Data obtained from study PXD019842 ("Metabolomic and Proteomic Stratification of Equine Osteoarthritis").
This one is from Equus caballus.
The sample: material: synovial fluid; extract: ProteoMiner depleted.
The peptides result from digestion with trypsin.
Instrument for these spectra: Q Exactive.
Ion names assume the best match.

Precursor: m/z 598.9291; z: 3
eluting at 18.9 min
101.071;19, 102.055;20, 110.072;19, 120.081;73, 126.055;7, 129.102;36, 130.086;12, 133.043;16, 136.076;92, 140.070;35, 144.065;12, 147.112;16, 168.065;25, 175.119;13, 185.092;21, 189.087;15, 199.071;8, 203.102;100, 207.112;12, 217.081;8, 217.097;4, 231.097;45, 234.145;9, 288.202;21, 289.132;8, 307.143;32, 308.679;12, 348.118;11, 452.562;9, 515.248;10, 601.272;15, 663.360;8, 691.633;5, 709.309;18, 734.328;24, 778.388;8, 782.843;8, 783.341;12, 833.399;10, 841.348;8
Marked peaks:
mz,ion
147.11,y1 +K
307.14,y2 +C(+57.02)
663.36,y5 +RTV
778.39,y6 +D
515.25,y8^2+ +NH
601.27,y10^2+ +GD
709.31,y12^2+ +SE
782.84,y13^2+ +F
231.10,b2 +TE
129.10,y1-H2O
130.09,y1-NH3
289.13,y2-H2O
203.10,a2
189.09,internal SE-CO
199.07,internal SE-H2O
217.08,internal SE
102.06,immonium E
110.07,immonium H
120.08,immonium F
133.04,immonium C(cam)
783.34,y13^2+ isotope
Candidate peptides:
1) TEFSEGDNHDRTVC(+57.02)K (prob. 0.99)
Modified residues: carbamidomethylation on C14 | Precursor mass error: +0.9 ppm | Backbone bonds with an ion: 8 of 14 | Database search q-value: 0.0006 | Protein: Clusterin (CLU, Q29482) | Location: 272-286 | Taxon: Equus caballus | Neutral mass: 1793.765 Da | Stretches of unproven order: T1-E2, S4-E5, G6-D7, N8-H9, R11-V13